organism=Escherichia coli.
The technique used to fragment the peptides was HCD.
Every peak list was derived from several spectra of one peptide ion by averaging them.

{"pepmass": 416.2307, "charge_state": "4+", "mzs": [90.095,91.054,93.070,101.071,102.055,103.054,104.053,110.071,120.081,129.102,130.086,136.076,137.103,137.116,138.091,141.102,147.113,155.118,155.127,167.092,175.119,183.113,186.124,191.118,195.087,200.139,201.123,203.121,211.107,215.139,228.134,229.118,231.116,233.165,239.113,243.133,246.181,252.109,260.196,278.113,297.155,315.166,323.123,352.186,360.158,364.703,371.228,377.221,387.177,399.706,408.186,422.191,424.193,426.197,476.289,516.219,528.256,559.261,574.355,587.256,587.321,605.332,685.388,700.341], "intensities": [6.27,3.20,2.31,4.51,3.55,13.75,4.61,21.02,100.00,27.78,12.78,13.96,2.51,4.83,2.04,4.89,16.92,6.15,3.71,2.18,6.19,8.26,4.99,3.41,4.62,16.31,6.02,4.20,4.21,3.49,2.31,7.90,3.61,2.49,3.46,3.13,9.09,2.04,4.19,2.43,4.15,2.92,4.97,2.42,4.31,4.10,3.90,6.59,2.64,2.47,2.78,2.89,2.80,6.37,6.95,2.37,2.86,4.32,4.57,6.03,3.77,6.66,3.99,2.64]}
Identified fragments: {"imm(Q)": 101.07, "imm(E)": 102.06, "imm(H)": 110.07, "imm(F)": 120.08, "y1-H2O": 129.10, "y1-NH3": 130.09, "imm(Y)": 136.08, "y1": 147.11, "int HG-CO": 167.09, "int GK": 186.12, "a2": 191.12, "int HG": 195.09, "int EL-CO": 215.14, "int TH": 239.11, "int EL": 243.13, "int HGG": 252.11, "y2": 260.20, "int GGY": 278.11, "int GKE-H2O": 297.16, "int GKE": 315.17, "y3-H2O": 371.23, "y5": 574.36, "y6-NH3": 685.39}
Putative peptide: FATHGGYLLQGKELK (90%)
Modifications: none | Monoisotopic mass: 1660.8937 Da | Explained intensity: 56% | Bonds covered: 3 of 14 | Protein match: Bifunctional aldehyde-alcohol dehydrogenase AdhE (adhE, P0A9Q7) | Residues: 266-280 | Stretches of unproven order: F1-Q10, G11-E13